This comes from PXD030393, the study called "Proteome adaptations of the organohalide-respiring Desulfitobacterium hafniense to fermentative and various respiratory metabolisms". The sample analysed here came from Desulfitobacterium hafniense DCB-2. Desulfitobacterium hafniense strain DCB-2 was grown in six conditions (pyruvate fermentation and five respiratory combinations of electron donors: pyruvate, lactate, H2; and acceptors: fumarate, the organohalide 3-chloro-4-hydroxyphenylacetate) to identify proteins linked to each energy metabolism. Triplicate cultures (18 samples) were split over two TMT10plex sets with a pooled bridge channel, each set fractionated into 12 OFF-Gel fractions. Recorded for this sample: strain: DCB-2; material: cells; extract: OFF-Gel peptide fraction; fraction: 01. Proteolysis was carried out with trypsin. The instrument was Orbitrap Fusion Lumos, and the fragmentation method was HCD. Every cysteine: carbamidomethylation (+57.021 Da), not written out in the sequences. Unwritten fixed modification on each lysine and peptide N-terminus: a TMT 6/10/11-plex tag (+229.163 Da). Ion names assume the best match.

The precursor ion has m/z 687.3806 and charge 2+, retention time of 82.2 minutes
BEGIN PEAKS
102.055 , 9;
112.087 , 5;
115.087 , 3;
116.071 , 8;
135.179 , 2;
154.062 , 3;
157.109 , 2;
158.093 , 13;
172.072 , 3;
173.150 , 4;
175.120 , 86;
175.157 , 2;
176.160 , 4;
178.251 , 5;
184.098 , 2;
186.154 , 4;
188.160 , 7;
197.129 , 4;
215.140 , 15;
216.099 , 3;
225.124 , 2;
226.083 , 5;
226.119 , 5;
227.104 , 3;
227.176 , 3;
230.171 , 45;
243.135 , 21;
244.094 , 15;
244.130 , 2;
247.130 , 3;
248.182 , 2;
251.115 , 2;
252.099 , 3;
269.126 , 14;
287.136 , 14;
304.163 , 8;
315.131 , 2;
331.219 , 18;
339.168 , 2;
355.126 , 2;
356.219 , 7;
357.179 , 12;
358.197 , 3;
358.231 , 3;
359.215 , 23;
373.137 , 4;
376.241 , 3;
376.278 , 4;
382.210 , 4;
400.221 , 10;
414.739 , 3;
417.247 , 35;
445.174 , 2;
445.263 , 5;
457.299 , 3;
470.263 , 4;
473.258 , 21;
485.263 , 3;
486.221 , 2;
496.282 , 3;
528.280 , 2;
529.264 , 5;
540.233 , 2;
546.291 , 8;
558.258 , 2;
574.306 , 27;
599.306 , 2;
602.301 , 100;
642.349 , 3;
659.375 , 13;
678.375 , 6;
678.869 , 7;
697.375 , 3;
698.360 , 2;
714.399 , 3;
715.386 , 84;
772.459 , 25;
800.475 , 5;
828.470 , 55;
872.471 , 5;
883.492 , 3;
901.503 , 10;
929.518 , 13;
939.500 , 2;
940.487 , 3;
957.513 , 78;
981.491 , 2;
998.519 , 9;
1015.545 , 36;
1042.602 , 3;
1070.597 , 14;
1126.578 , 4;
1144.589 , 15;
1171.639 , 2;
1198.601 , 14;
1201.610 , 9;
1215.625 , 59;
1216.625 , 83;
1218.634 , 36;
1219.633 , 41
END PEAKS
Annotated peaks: 102.055 (immonium E), 112.087 (immonium R-NH3), 157.109 (y1-H2O), 158.093 (y1-NH3), 175.120 (y1), 215.140 (internal EI-CO), 216.099 (internal NE-CO), 225.124 (internal EI-H2O), 226.083 (internal NE-H2O), 227.176 (internal IL), 230.171 (tag ion), 243.135 (internal EI), 244.094 (internal NE), 287.136 (y2-NH3), 304.163 (y2), 331.219 (a1), 339.168 (internal NEI-H2O), 356.219 (internal EIL), 357.179 (internal NEI), 359.215 (b1), 400.221 (y3-NH3), 417.247 (y3), 445.263 (a2), 470.263 (internal NEIL), 473.258 (b2), 485.263 (internal EILE), 528.280 (y4-H2O), 529.264 (y4-NH3), 546.291 (y4), 574.306 (a3), 602.301 (b3), 642.349 (y5-NH3), 659.375 (y5), 678.375 (p-H2O^2), 678.869 (p-NH3^2), 697.375 (b4-H2O), 698.360 (b4-NH3), 715.386 (b4), 772.459 (y6), 800.475 (a5), 828.470 (b5), 883.492 (y7-H2O), 901.503 (y7), 929.518 (a6), 939.500 (b6-H2O), 940.487 (b6-NH3), 957.513 (b6), 998.519 (y8-NH3), 1015.545 (y8), 1042.602 (a7), 1070.597 (b7)
Peptide: ENEILELER
Est. probability: 99%
Not ruled out: none in contention
Modifications: only the fixed ones
Precursor mass error: +4.8 ppm
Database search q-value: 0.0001
Protein match: Lon protease (lon, B8FVH1)
Position in protein: 200-208
Organism: Desulfitobacterium hafniense
Measured neutral mass: 1372.747 Da
Stretches of unproven order: none